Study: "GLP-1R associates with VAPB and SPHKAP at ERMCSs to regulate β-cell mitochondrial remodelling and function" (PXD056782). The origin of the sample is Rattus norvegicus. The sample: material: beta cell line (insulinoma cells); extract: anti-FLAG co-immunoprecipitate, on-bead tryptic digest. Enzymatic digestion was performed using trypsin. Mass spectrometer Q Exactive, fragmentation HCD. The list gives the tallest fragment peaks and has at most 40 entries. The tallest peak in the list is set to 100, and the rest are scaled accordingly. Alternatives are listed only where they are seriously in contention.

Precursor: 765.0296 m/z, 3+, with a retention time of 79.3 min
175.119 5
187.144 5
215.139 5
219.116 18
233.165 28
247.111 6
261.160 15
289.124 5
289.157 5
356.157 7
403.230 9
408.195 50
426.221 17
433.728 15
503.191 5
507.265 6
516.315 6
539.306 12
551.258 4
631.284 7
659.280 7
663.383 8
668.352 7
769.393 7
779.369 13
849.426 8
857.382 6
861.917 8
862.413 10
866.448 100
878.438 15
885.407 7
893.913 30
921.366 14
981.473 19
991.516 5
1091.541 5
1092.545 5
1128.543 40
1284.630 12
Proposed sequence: FIM(ox)VPSGNM(ox)GVFDPTEIHNR
Confidence: almost certain
Mods: oxidation on M3 and oxidation on M9 | Backbone bonds with an ion: 13 of 19 | Residues whose order the peaks leave open: F1-I2, P5-N8, G10-V11, H18-N19
Peak annotations:
175.119 5 y1
187.144 5 ?
215.139 5 ?
219.116 18 int. M(ox)V-28
233.165 28 a2
247.111 6 int. M(ox)V
261.160 15 b2
289.124 5 ?
289.157 5 ?
356.157 7 int. PSGN
403.230 9 ?
408.195 50 b3
426.221 17 y3
433.728 15 y7^2
503.191 5 int. PSGNM(ox)
507.265 6 b4
516.315 6 ?
539.306 12 y4
551.258 4 ?
631.284 7 ?
659.280 7 ?
663.383 8 ?
668.352 7 y5
769.393 7 y6
779.369 13 ?
849.426 8 y7-17
857.382 6 ?
861.917 8 y16-64^2
862.413 10 b8
866.448 100 y7
878.438 15 ?
885.407 7 y16-17^2
893.913 30 y16^2
921.366 14 ?
981.473 19 y8
991.516 5 ?
1091.541 5 ?
1092.545 5 ?
1128.543 40 y9
1284.630 12 y11